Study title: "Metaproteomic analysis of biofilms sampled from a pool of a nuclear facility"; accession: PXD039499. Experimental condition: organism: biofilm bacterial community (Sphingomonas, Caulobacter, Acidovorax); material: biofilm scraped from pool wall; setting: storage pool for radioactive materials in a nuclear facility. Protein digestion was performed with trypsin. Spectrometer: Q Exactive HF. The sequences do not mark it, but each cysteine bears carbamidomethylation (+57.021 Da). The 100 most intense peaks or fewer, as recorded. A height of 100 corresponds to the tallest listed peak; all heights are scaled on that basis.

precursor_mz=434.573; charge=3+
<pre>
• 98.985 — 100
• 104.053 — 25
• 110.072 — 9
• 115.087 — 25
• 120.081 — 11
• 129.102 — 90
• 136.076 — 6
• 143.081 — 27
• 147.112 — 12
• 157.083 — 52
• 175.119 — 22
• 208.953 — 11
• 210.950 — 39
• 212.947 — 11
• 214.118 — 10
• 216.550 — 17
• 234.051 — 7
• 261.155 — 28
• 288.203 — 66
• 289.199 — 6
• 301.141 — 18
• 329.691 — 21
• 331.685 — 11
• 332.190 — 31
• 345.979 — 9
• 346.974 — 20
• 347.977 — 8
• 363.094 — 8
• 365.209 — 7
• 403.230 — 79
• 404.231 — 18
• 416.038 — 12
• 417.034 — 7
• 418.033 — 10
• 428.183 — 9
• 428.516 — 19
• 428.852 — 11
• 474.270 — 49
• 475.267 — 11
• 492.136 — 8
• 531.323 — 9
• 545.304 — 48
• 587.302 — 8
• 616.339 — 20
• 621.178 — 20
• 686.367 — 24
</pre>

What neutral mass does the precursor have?
From (m/z − 1.00728) × 3 we get 1300.697 Da.

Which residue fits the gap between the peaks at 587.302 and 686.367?
The spacing of 99.065 matches valine (V), whose residue mass is 99.068.

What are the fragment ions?
147.112 y1, 261.155 y2, 332.190 y3, 403.230 y4, 474.270 y5, 545.304 y6, 616.339 y7, 587.302 b5, 686.367 b6, 129.102 y1-H2O, 214.118 internal-AAA, 404.231 y4 13C

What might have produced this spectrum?
#1 ITKEDVAAAAANK (99%)

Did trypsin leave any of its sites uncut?
1: after K3.

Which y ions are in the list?
y1, y2, y3, y4, y5, y6 and y7.

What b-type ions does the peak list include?
b5 and b6.

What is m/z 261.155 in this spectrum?
m/z 261.155 is assigned as y2, that is, the last 2 residues (NK), charge 1+.